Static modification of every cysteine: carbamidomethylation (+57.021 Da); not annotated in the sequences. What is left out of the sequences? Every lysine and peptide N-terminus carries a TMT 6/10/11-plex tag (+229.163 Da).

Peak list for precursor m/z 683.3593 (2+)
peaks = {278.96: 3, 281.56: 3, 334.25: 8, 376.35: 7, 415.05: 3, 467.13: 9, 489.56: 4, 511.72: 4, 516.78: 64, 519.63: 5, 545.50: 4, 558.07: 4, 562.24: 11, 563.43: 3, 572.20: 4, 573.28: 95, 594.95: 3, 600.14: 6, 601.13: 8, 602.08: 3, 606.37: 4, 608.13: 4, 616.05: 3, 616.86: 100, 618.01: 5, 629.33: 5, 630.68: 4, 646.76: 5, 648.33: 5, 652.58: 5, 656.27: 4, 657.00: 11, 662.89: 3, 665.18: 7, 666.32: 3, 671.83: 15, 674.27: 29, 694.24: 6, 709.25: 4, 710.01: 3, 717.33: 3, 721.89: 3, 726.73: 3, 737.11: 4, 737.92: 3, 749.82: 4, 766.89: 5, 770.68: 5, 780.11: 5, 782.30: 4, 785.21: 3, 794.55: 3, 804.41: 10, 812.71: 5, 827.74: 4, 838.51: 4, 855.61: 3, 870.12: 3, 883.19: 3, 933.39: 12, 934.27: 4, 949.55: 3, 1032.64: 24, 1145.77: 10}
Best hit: DLGAAFEVLSD [0.99]
PTMs: only the fixed ones
Theoretical neutral mass: 1364.7027 Da
Backbone bonds with an ion: 5 of 10
Species: Paratrimastix pyriformis
Neutral mass: 1364.704 Da
Specificity: one end was not made by the enzyme
Fragment matches: y(3) 334.25, y(5) 562.24, y(5) 13C 563.43, parent-H2O²⁺ 674.27, y(6) 709.25, b(6) 804.41, b(7) 933.39, b(7) 13C 934.27, b(8) 1032.64, b(9) 1145.77

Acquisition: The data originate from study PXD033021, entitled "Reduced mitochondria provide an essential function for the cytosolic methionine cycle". Source organism: Paratrimastix pyriformis. Recorded for this sample: material: cells; tmt channels: differential centrifugation subcellular fractions (LOPIT). For digestion, trypsin was used. Fragmentation was carried out by CID, with Orbitrap Fusion as the instrument. MS2 resolution: low (0.5 m/z tolerance).